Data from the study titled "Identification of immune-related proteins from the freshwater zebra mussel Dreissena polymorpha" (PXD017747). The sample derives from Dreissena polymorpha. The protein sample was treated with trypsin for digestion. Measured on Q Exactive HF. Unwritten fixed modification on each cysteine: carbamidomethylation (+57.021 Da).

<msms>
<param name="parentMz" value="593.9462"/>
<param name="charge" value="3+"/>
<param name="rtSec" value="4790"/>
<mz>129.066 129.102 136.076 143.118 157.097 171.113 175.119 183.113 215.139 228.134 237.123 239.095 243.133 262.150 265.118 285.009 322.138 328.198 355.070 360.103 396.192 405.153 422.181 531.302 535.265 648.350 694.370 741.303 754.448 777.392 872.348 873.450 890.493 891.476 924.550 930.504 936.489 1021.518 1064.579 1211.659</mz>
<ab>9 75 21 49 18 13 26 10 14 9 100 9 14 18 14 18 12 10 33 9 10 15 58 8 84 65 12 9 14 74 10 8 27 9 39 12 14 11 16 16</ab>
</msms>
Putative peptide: GIGTDEDAMIEILCSR 99%
Modified residues: only the fixed ones
Formula: C72H122N20O28S2
Calculated mass: 1778.8179 Da
Explained intensity: 49%
Bond coverage: 9 of 15
Protein match: Annexin (DPMN_025094, A0A9D4LQG7)
Taxon: Dreissena polymorpha
Observed mass: 1778.817 Da
Stretches of unproven order: G1-I2, T4-A8, M9-I10
Fragment ions: a2 (143.118) | b2 (171.113) | y1 (175.119) | int IE-CO (215.139) | b3 (228.134) | int IE (243.133) | y2 (262.150) | int DED (360.103) | y3-NH3 (405.153) | y3 (422.181) | y4 (535.265) | y5 (648.350) | b8-H2O (741.303) | y6 (777.392) | b9-H2O (872.348) | y7-NH3 (873.450) | y8 (1021.518)